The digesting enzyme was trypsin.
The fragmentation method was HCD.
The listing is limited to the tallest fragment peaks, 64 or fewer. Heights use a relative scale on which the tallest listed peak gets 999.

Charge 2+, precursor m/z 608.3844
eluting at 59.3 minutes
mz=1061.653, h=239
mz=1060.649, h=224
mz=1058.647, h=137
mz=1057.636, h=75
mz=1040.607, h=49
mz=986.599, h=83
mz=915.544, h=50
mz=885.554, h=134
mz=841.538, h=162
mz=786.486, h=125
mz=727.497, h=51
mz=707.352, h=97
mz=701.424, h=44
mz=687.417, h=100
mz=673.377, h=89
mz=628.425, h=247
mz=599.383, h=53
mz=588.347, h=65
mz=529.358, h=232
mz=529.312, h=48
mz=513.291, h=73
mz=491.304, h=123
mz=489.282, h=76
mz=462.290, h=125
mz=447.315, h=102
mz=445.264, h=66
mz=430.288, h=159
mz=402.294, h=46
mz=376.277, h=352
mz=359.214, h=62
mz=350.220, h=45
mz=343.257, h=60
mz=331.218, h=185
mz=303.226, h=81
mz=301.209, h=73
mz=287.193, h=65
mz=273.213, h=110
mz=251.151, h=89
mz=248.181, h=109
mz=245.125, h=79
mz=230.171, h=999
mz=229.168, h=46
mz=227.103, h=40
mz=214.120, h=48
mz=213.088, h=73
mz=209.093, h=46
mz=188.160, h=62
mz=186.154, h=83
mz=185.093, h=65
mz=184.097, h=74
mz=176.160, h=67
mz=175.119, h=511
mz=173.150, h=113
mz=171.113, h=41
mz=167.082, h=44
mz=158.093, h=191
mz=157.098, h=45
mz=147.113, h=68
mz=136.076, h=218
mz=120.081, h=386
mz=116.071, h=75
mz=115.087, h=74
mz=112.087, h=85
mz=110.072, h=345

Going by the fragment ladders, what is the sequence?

Precursor m/z 608.3844, charge 2+, neutral mass 1214.754 Da.

The y series goes from the C-terminus, and its starting value is water plus a proton (19.018):
y1 175.119: +156.101 = R
y ion 489.282: +314.163 = unidentified residues
y ion 588.347: +99.065 = V
y ion 687.417: +99.070 = V
y ion 786.486: +99.069 = V
y ion 885.554: +99.068 = V
From the last y ion to the intact peptide (MH+): 330.21 = T with the terminal +229.16

From the N-terminus, the b series, with one proton (1.007) as its origin:
b1 331.218: +330.211 = T with the terminal +229.16
b2 430.288: +99.070 = V
b3 529.358: +99.070 = V
b4 628.425: +99.067 = V
b5 727.497: +99.072 = V
b ion 841.538: +114.041 = a mass that would fit N, or G + G
How far from the last b ion to MH+ minus water? 356.21 = unidentified residues

The complement of y 175.119 lies 200.11 from b 841.538: a gap that may be L/I + S, or T + V (this step gives no order)

Result: (+229.16)-TVVVV(114.041 Da)(200.11 Da)R, incomplete where a mass is shown.

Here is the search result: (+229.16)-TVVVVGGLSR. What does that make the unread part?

114.041 = GG (calculated 114.043)
200.11 = LS (calculated 200.116)
Peptide mass: 1214.755 Da (calculated).

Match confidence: confident
Explained peaks: 175.119 is y(1) | 489.282 is y(5) | 588.347 is y(6) | 687.417 is y(7) | 786.486 is y(8) | 885.554 is y(9) | 331.218 is b(1) | 430.288 is b(2) | 529.358 is b(3) | 628.425 is b(4) | 727.497 is b(5) | 841.538 is b(7) | 158.093 is y(1)-NH3 | 245.125 is y(2)-NH3 | 303.226 is a(1) | 402.294 is a(2) | 599.383 is p-H2O 2+ | 214.120 is internal VGG | 112.087 is imm(R-NH3) | 230.171 is cleaved tag